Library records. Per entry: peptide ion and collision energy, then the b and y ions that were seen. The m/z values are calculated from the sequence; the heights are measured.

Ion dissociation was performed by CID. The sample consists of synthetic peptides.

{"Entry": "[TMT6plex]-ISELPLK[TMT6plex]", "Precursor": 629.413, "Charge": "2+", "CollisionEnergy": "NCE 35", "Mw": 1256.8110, "mzs": [343.254,376.276,430.286,489.360,559.329,586.413,672.413,699.497,769.466,828.539,882.550,915.571], "intensities": [230,250,110,40,649,999,609,400,30,110,110,589], "ion": ["b1","y1","b2","y2","b3","y3","b4","y4","b5","y5","b6","y6"]}

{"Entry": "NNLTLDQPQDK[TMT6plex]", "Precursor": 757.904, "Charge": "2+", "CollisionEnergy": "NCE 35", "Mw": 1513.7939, "mzs": [229.093,342.177,376.276,443.225,491.303,556.309,587.319,619.361,643.861,671.336,700.883,716.414,799.394,844.473,959.500,1024.506,1072.584,1139.533,1173.631,1286.715], "intensities": [30,120,130,100,50,70,90,40,90,150,40,999,220,220,340,20,150,50,190,30], "ion": ["b2","b3","y1","b4","y2","b5","y8^2","y3","y9^2","b6","y10^2","y4","b7","y5","y6","b9","y7","b10","y8","y9"]}

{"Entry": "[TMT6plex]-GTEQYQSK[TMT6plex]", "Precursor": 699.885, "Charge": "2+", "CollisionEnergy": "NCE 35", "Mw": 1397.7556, "mzs": [287.192,376.276,377.718,388.239,463.308,506.269,517.282,556.793,591.366,645.341,754.430,808.404,882.488,936.462,1011.531,1023.494,1112.578], "intensities": [320,360,80,200,839,120,999,80,440,480,599,400,719,559,160,400,160], "ion": ["b1","y1","y4^2","b2","y2","y6^2","b3","y7^2","y3","b4","y4","b5","y5","b6","y6","b7","y7"]}

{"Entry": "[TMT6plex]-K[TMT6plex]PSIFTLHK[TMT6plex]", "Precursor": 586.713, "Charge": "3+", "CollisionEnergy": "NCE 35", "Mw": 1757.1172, "mzs": [188.642,257.171,294.218,313.713,342.744,364.237,376.276,386.260,437.771,442.802,494.313,513.335,516.336,537.829,566.860,623.402,626.419,684.481,691.932,727.466,771.513,874.535,884.597,1031.665,1132.713,1171.704,1245.797], "intensities": [10,150,110,80,30,40,559,100,80,210,40,729,390,80,999,679,200,30,160,140,30,110,30,60,30,60,70], "ion": ["y1^2","y2^2","b1^2","y3^2","b2^2","y4^2","y1","b3^2","y5^2","b4^2","y6^2","y2","b5^2","y7^2","b6^2","b7^2","y3","b2","b8^2","y4","b3","y5","b4","b5","b6","y8","b7"]}

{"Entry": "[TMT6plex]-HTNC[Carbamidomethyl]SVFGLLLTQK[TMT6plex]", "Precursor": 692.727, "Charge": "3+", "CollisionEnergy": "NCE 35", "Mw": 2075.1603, "mzs": [359.737,376.276,416.279,464.729,504.334,538.263,566.774,574.866,605.382,623.316,624.400,679.858,718.466,736.400,786.924,831.550,850.953,928.451,1075.519,1132.541,1148.724,1245.625,1358.709], "intensities": [10,450,10,110,460,60,250,70,629,579,350,999,320,969,579,80,779,220,20,10,20,30,30], "ion": ["y4^2","y1","y5^2","b6^2","y2","b7^2","b8^2","y8^2","y3","b9^2","y9^2","b10^2","y4","b11^2","b12^2","y5","b13^2","b6","b7","b8","y8","b9","b10"]}

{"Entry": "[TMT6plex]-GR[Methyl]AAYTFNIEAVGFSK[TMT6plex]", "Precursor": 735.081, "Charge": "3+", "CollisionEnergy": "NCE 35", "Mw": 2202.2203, "mzs": [305.692,376.276,432.250,463.308,505.785,562.806,610.376,619.348,667.398,670.874,683.869,719.388,721.398,762.446,766.466,768.922,797.433,802.930,837.503,838.448,863.494,870.967,873.967,914.483,966.546,1010.562,1079.630,1124.605,1237.689,1366.732,1437.769], "intensities": [10,120,20,260,20,210,260,230,749,100,659,999,70,10,180,879,559,40,170,100,10,250,20,140,90,30,10,20,10,20,20], "ion": ["y3^2","y1","b6^2","y2","b7^2","b8^2","y3","b9^2","y4","y10^2","b10^2","b11^2","y11^2","b5","y5","b12^2","b13^2","y12^2","y6","y13^2","b6","b14^2","y14^2","b15^2","y7","b7","y8","b8","b9","b10","b11"]}

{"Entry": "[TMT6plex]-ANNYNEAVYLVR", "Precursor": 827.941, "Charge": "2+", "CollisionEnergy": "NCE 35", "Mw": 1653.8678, "mzs": [274.187,301.207,387.271,415.250,529.293,550.335,649.403,692.357,720.440,806.399,849.483,935.442,963.526,1006.479,1105.548,1126.589,1240.632,1268.611,1354.675,1381.695,1480.763], "intensities": [40,180,120,210,360,290,130,480,839,390,140,699,390,789,999,390,270,450,589,350,470], "ion": ["y2","b1","y3","b2","b3","y4","y5","b4","y6","b5","y7","b6","y8","b7","b8","y9","y10","b9","y11","b10","b11"]}

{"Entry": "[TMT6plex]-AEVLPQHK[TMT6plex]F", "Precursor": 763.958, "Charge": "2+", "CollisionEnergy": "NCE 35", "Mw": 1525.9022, "mzs": [301.207,430.250,443.261,499.803,502.790,523.344,529.318,549.337,613.858,642.402,660.403,681.419,739.455,788.462,867.514,885.514,998.598,1004.573,1097.667,1226.709], "intensities": [80,310,30,20,30,250,440,20,20,749,180,659,40,40,110,999,240,90,140,60], "ion": ["b1","b2","y5^2","y6^2","b7^2","y2","b3","y7^2","y8^2","b4","y3","b8^2","b5","y4","b6","y5","y6","b7","y7","y8"]}

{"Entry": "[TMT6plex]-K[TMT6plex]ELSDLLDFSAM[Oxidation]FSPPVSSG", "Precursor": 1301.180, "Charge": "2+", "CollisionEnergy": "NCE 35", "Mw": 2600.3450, "mzs": [446.225,543.277,587.428,630.309,716.471,777.378,803.958,829.555,839.477,912.995,916.587,924.413,986.529,995.450,1030.045,1031.614,1078.571,1082.482,1127.098,1144.698,1176.632,1220.148,1229.551,1257.782,1263.664,1344.578,1372.809,1519.877,1570.746,1606.909,1677.946,1824.982,1972.050], "intensities": [40,999,50,120,70,30,110,70,90,170,60,30,230,30,649,569,100,20,30,250,330,110,90,290,80,10,739,260,20,130,150,110,160], "ion": ["y5","y6","b1","y7","b2","y8","b10^2","b3","b11^2","b12^2","b4","y9","b13^2","y10","b14^2","b5","b15^2","y11","b16^2","b6","b17^2","b18^2","y12","b7","b19^2","y13","b8","b9","y15","b10","b11","b12","b13"]}

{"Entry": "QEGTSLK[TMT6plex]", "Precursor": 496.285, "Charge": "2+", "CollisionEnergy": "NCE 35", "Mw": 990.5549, "mzs": [258.108,315.130,339.223,367.734,376.276,416.178,432.255,489.360,503.210,576.392,616.294,677.440,734.461], "intensities": [60,20,20,30,999,80,60,370,10,410,50,30,190], "ion": ["b2","b3","y4^2","y5^2","y1","b4","y6^2","y2","b5","y3","b6","y4","y5"]}

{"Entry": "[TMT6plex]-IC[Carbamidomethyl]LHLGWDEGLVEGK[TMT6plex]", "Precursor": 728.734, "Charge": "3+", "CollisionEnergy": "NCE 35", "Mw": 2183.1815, "mzs": [376.276,377.218,433.297,462.270,555.310,562.340,612.823,616.369,661.408,677.345,705.856,716.388,753.428,762.398,774.492,811.932,831.514,866.512,876.453,921.474,960.556,1075.583], "intensities": [30,20,70,20,10,100,80,10,999,60,100,30,30,90,10,100,30,10,90,20,20,10], "ion": ["y1","b4^2","y2","b6^2","b7^2","y3","b8^2","b3","y4","b9^2","b10^2","y11^2","b4","b11^2","y5","b12^2","y6","b5","b13^2","y14^2","y7","y8"]}

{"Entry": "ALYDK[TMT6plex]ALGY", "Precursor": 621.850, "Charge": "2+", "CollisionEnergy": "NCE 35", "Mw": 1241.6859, "mzs": [182.081,239.103,348.192,352.187,410.742,423.224,446.260,463.219,502.803,529.790,531.313,586.332,780.482,820.477,891.514,895.509,1004.598,1058.572,1061.619], "intensities": [10,80,20,90,30,100,220,20,999,320,500,300,30,160,260,60,140,30,20], "ion": ["y1","y2","b3","y3","b5^2","y4","b6^2","b4","b7^2","y7^2","b8^2","y8^2","y5","b5","b6","y6","b7","y7","b8"]}

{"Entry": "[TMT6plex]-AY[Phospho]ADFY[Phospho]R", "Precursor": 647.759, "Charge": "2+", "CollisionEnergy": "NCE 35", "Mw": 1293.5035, "mzs": [301.207,376.144,418.149,544.237,565.217,615.274,680.244,730.301,751.281,877.369,994.311,1120.399], "intensities": [50,20,80,70,919,130,30,999,60,200,50,130], "ion": ["b1","y5^2","y2","b2","y3","b3","y4","b4","y5","b5","y6","b6"]}

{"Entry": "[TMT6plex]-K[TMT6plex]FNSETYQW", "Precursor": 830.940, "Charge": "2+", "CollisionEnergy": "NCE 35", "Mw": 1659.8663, "mzs": [333.156,468.289,532.811,583.335,587.428,664.866,726.309,728.895,734.497,813.341,848.539,935.571,1064.614,1165.662,1328.725], "intensities": [10,20,170,180,60,280,60,999,30,130,30,20,70,70,120], "ion": ["y2","b4^2","b5^2","b6^2","b1","b7^2","y5","b8^2","b2","y6","b3","b4","b5","b6","b7"]}